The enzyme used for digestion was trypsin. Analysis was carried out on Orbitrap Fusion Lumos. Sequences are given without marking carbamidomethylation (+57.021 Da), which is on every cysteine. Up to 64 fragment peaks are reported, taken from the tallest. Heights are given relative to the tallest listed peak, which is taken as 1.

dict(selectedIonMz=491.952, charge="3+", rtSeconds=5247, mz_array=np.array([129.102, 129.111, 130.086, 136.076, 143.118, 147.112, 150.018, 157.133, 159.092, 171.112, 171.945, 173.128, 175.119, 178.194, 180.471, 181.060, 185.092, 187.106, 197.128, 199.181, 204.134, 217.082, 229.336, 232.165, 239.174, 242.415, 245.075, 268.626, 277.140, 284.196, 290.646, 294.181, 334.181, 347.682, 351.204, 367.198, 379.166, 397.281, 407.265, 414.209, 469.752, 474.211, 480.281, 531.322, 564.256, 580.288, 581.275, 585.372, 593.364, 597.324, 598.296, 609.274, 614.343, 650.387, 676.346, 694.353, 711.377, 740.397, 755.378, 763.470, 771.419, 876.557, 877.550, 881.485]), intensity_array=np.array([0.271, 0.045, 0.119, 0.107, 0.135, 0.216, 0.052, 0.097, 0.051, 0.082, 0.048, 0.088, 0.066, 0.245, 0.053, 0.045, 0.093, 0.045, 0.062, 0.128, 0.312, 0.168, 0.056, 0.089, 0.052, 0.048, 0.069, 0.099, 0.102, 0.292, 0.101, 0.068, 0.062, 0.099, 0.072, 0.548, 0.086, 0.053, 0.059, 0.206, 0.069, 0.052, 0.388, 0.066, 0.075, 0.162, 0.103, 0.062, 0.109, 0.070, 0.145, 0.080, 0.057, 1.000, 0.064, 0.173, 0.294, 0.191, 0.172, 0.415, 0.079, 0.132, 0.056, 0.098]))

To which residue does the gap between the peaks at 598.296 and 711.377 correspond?
The two peaks differ by 113.081; this matches leucine or isoleucine (L/I), residue mass 113.084.

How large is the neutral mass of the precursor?
M = (m/z − 1.00728) × 3 = 1472.834 Da.

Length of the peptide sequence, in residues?
14 residues in total.

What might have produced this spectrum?
GNKNPSLLGILYGK
Chance of being right: 99%
Competing matches: nothing close

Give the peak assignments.
mz,ion
147.11,y1
204.13,y2
367.20,y3
480.28,y4
593.36,y5
650.39,y6
763.47,y7
876.56,y8
414.21,b4
598.30,b6
711.38,b7
881.49,b9
129.10,y1-H2O
130.09,y1-NH3
187.11,y2-NH3
580.29,b6-H2O
290.65,b6-H2O++
694.35,b7-NH3
347.68,b7-NH3++
143.12,int LG-CO
171.11,int LG
185.09,int PS
284.20,int LLG
397.28,int LLGI
136.08,immonium Y

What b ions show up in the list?
b4, b6, b7 and b9.

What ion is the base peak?
The identity of the m/z 650.387 peak is y6: the last 6 residues (GILYGK), charge 1+.

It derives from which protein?
1-acyl-sn-glycerol-3-phosphate acyltransferase gamma (AGPAT3, Q9NRZ7), residues 234 to 247.

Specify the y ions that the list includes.
y1, y2, y3, y4, y5, y6, y7 and y8.